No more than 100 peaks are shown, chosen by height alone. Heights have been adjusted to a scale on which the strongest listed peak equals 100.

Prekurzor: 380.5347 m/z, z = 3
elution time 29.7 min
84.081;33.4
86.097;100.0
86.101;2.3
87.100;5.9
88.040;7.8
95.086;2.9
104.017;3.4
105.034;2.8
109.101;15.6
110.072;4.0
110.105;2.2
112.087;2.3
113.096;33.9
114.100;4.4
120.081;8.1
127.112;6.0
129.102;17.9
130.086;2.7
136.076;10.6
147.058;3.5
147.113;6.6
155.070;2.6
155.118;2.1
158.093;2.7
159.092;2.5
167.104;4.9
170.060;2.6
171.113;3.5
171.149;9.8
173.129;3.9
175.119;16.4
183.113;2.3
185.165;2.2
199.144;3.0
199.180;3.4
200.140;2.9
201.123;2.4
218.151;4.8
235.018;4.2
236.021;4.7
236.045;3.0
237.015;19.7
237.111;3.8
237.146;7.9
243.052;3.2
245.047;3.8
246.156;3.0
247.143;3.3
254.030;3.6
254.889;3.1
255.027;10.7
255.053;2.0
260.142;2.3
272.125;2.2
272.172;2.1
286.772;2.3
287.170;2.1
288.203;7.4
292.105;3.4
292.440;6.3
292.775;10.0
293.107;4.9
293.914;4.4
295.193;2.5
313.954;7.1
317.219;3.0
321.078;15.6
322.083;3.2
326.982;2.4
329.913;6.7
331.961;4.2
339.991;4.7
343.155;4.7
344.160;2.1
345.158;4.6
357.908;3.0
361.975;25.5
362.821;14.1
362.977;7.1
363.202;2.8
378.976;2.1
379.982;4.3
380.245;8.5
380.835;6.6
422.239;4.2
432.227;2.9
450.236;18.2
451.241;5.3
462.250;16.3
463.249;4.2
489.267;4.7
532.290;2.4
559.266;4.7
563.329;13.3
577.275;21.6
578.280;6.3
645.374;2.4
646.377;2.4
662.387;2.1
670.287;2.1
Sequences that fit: {"KASYLDC(pam)IR": 0.99}
Mods: propionamide on C7 | Monoisotopic mass: 1138.5805 Da | Precursor error: +1.6 ppm | Explained intensity: 39% | Bonds covered: 7 of 8 | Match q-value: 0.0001 | Source protein: Serotransferrin (TF, P02787) | Position in protein: 61-69 | Organism: Homo sapiens | Order taken from the database: K1-A2
Fragment assignments: 84.08 imm K-NH3, 86.10 imm L/I, 87.10 imm L/I M+1, 88.04 imm D, 112.09 imm R-NH3, 136.08 imm Y, 158.09 y1-NH3, 175.12 y1, 183.11 b2-NH3, 200.14 b2, 287.17 b3, 288.20 y2, 422.24 a4, 432.23 b4-H2O, 450.24 b4, 451.24 b4 M+1, 462.25 y3, 463.25 y3 M+1, 559.27 y4-H2O, 577.28 y4, 578.28 y4 M+1

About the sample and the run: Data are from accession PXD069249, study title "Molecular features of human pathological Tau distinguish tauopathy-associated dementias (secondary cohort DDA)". The sample analysed here came from Homo sapiens. Recorded for this sample: material: brain tissue, Brodmann area 39; extract: sarkosyl-insoluble fraction; clinical group: Pick's disease. enzyme=trypsin. Acquisition: HCD on Q Exactive HF.